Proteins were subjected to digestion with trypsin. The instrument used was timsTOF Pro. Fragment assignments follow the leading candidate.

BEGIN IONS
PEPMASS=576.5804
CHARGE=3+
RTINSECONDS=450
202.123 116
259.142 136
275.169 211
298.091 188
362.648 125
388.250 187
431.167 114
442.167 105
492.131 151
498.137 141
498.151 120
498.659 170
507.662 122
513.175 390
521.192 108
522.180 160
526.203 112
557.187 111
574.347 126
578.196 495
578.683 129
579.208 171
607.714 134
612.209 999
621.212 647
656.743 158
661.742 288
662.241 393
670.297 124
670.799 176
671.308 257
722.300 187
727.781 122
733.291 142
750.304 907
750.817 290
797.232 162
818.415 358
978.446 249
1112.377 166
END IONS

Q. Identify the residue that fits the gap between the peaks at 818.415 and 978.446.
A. The gap is 160.031, which matches cysteine (C) with carbamidomethylation, residue mass 160.031.

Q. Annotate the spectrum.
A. y2 at 275.169, y3 at 388.250, y5 at 574.347, y7 at 818.415, y8 at 978.446, y11^2 at 670.297, b4 at 526.203, b8^2 at 513.175, b10^2 at 621.212, b10-H2O^2 at 612.209, b11-H2O^2 at 661.742, C[+57.0215]H internal at 298.091, C[+57.0215]DES internal at 492.131, C[+57.0215]HSH internal at 522.180, b11-H2O^2 13C at 662.241, y11^2 13C at 670.799

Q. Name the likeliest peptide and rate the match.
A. DLC[+57.0215]HSHC[+57.0215]DESVIQK
Certainty: 0.99

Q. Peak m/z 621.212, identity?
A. m/z 621.212 is b10^2: the first 10 residues (DLCHSHCDES), charge 2+.

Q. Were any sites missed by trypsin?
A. The peptide contains none.

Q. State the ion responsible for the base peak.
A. At m/z 612.209: b10-H2O^2, corresponding to the first 10 residues (DLCHSHCDES), charge 2+ after loss of water.

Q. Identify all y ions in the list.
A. y2, y3, y5, y7, y8 and y11.